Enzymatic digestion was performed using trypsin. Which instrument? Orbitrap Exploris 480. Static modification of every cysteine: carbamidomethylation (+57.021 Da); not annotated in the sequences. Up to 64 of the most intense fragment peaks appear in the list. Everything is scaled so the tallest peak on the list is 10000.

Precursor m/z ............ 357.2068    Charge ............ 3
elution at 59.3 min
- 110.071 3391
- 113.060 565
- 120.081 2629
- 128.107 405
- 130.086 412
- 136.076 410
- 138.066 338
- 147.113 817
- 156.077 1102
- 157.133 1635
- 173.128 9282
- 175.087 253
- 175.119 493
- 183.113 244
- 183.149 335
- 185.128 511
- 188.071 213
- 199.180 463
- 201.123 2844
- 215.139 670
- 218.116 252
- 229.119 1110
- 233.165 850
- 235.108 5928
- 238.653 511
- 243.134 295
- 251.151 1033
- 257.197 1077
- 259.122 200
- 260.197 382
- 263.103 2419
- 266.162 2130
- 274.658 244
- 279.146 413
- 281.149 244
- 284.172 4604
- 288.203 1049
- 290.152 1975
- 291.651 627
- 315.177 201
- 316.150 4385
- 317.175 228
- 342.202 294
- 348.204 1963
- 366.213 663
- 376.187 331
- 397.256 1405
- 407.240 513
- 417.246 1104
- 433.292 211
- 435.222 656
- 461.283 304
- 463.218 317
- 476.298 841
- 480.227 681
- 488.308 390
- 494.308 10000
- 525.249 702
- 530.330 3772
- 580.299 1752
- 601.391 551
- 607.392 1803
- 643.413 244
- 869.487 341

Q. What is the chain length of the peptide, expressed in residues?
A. It contains 9 residues.

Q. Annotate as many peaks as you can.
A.
  147.113 y(1) +K
  284.172 y(2) +H
  397.256 y(3) +L
  494.308 y(4) +P
  607.392 y(5) +I
  869.487 y(7) +DF
  201.123 b(2) +SL
  316.150 b(3) +D
  463.218 b(4) +F
  130.086 y(1)-NH3
  266.162 y(2)-H2O
  476.298 y(4)-H2O
  183.113 b(2)-H2O
  173.128 a(2)
  435.222 a(4)
  229.119 LD internal
  235.108 DF-CO internal
  251.151 LH internal
  263.103 DF internal
  348.204 PLH internal
  376.187 LDF internal
  461.283 IPLH internal
  110.071 immonium H
  120.081 immonium F

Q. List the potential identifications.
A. SLDFIPLHK - 0.99

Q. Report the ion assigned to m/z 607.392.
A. Peak m/z 607.392 -> y(5): the last 5 residues (IPLHK), charge 1+.

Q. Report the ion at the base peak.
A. It is y(4) at m/z 494.308: the last 4 residues (PLHK), charge 1+.

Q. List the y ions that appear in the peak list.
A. y1, y2, y3, y4, y5 and y7.

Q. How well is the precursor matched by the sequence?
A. Error +1.7 ppm vs. calculated m/z 357.2062.